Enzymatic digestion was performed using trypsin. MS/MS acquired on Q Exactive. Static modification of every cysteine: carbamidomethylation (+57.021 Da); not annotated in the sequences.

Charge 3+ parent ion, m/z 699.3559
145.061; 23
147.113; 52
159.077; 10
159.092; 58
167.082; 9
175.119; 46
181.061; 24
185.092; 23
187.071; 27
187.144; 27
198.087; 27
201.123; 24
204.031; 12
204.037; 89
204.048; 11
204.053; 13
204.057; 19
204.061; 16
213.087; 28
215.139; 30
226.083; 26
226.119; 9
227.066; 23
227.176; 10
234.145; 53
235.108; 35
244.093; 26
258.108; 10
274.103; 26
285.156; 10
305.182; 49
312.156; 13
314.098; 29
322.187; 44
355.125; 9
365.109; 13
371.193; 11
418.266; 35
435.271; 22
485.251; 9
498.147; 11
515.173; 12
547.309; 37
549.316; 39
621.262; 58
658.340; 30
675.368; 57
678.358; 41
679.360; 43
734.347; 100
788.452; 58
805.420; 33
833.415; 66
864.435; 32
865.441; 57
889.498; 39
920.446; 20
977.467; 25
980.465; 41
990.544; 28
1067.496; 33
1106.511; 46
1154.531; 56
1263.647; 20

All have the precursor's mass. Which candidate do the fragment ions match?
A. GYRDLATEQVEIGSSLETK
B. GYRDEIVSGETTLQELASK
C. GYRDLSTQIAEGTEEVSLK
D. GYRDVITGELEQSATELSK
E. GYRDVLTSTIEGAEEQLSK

GYRDEIVSGETTLQELASK (B). For the b and y ions, the match counts are 1 for A, 16 for B, 2 for C, 3 for D and 3 for E.

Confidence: confident, 99%
Peak assignments: 147.113: y1+, 201.123: y4-NH3++, 234.145: y2+, 274.103: int(SGE), 305.182: y3+, 371.193: int(LQE), 418.266: y4+, 547.309: y5+, 621.262: b5+, 658.340: y6-NH3+, 675.368: y6+, 734.347: b6+, 788.452: y7+, 805.420: a7+, 833.415: b7+, 889.498: y8+, 920.446: b8+, 977.467: b9+, 990.544: y9+, 1106.511: b10+, 1263.647: y12+